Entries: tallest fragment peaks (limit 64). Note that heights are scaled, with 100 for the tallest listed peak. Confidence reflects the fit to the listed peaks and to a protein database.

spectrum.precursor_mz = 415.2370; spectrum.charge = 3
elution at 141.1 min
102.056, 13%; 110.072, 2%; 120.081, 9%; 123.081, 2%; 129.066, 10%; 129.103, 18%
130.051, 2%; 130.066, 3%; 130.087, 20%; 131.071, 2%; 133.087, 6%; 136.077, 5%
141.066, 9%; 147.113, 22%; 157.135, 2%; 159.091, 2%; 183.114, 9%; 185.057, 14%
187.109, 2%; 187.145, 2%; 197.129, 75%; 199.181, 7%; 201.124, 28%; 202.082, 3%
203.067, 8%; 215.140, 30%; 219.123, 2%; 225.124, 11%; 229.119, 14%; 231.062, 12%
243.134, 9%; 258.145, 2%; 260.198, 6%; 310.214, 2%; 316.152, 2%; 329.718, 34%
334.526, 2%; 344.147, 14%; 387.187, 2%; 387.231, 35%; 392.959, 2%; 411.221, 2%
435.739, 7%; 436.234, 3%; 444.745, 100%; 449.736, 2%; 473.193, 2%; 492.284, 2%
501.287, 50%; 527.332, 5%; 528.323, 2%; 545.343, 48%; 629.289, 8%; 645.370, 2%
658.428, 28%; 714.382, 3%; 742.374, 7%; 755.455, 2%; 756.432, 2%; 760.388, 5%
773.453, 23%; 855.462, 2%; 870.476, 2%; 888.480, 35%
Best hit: ELIDDIERLK - very high, 99%
PTMs: none | Calculated monoisotopic mass: 1242.6820 Da | Error: +5.8 ppm | Explained intensity: 73% | Taxon: Homo sapiens | Neutral mass: 1242.689 Da | Order not fixed by the main ion series: E1-L2, E7-R8
Ion assignments: a1 102.06, y1-H2O 129.10, y1-NH3 130.09, y1 147.11, int(ID-CO) 201.12, int(DD-CO) 203.07, a2 215.14, b2-H2O 225.12, int(ID) 229.12, int(DD) 231.06, b2 243.13, y2 260.20, y5++ 329.72, y8+++ 334.53, int(IDD) 344.15, y6++ 387.23, y7-H2O++ 435.74, y7-NH3++ 436.23, y7++ 444.75, int(DDIE) 473.19, y8-H2O++ 492.28, y8++ 501.29, y4-H2O 527.33, y4 545.34, y5 658.43, y6-NH3 756.43, y6 773.45, y7-H2O 870.48, y7 888.48

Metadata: Biological source: Homo sapiens. Experimental condition: material: colorectal tissue, microdissected cells (FFPE); clinical group: adenoma. Proteins were proteolysed with trypsin. Fragmentation | HCD.